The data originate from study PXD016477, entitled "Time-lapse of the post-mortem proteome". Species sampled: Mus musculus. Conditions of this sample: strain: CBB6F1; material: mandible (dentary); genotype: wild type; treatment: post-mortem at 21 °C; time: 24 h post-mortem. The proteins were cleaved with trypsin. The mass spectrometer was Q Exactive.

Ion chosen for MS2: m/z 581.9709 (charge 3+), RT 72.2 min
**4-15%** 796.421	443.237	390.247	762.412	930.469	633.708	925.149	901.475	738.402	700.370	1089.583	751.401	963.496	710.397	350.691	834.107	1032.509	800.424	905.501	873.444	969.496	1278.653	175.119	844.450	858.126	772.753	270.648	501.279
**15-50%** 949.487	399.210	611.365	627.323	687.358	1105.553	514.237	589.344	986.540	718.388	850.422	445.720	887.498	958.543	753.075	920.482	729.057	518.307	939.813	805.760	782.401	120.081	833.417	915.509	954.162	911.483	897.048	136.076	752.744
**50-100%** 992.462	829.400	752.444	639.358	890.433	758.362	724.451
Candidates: {"GRQTPVLYAMLDHSR": "almost certain"}
Mods: none
Monoisotopic mass: 1742.8886 Da
Share of listed intensity explained: 49%
Backbone bonds with an ion: 10 of 14
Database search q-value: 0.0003
Species: Mus musculus
Stretches of unproven order: G1-T4, H13-S14
Explained peaks: imm. Y (136.076), y_1+ (175.119), b_5++ (270.648), y_3+ (399.210), b_4+ (443.237), y_4+ (514.237), a_6+ (611.365), y_5+ (627.323), b_6+ (639.358), a_7+ (724.451), b_7+ (752.444), y_6+ (758.362), y_7+ (829.400), b_8+ (915.509), a_9+ (958.543), b_9+ (986.540), y_8+ (992.462), y_9+ (1105.553)